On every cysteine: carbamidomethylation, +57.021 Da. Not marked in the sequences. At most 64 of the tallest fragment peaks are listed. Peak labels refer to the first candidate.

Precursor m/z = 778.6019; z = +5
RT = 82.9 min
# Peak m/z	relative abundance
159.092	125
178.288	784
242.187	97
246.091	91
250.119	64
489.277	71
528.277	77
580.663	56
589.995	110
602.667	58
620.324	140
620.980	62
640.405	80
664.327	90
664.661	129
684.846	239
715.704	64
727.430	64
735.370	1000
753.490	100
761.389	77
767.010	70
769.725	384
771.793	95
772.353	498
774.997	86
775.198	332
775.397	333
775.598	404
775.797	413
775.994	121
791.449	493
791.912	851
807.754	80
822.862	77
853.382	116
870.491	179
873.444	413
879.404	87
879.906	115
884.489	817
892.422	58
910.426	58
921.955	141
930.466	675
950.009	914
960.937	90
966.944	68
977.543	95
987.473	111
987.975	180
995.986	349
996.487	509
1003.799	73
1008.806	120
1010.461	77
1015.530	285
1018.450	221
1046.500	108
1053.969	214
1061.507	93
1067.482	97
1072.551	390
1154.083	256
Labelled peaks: 159.092 is imm W, 246.091 is internal MN, 489.277 is y(9)++, 528.277 is y(14)+++, 589.995 is b(15)+++, 620.324 is y(11)++, 640.405 is b(6), 664.327 is y(17)+++, 664.661 is y(17)+++ iso1, 684.846 is y(12)++, 735.370 is y(13)++, 753.490 is b(7), 769.725 is b(19)+++, 774.997 is prec-H2O^5, 775.198 is prec-NH3^5, 775.397 is y(7)-NH3, 791.449 is b(14)++, 791.912 is y(14)++, 873.444 is y(15)++, 884.489 is b(15)++, 921.955 is y(16)-NH3++, 930.466 is y(16)++, 950.009 is b(16)++, 977.543 is y(9), 987.473 is y(17)-NH3++, 987.975 is y(17)-NH3++ iso1, 995.986 is y(17)++, 996.487 is y(17)++ iso1, 1015.530 is b(17)++, 1061.507 is y(18)++, 1072.551 is b(18)++, 1154.083 is b(19)++
Suggested sequence: KGIEVLLLSDRIDEWMMNYLTEFDGKPFQSVSK, probability 0.90
Chemical formula: C176H274N42O53S2
Calculated monoisotopic mass: 3887.9478 Da
Matched intensity: 68%
Backbone bonds with an ion: 12 of 32
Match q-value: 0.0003
Protein: Chaperone protein HtpG (htpG, P0A6Z5)
Taxon: Escherichia coli
Measured neutral mass: 3887.973 Da

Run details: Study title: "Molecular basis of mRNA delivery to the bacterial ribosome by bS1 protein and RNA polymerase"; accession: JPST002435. Sample species: Escherichia coli. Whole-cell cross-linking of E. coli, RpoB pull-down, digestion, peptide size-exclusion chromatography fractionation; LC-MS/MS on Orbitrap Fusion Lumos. Recorded for this sample: fraction: peptide SEC fraction 5. The protease used was trypsin. Fragmentation by HCD; spectra measured on Orbitrap Fusion Lumos.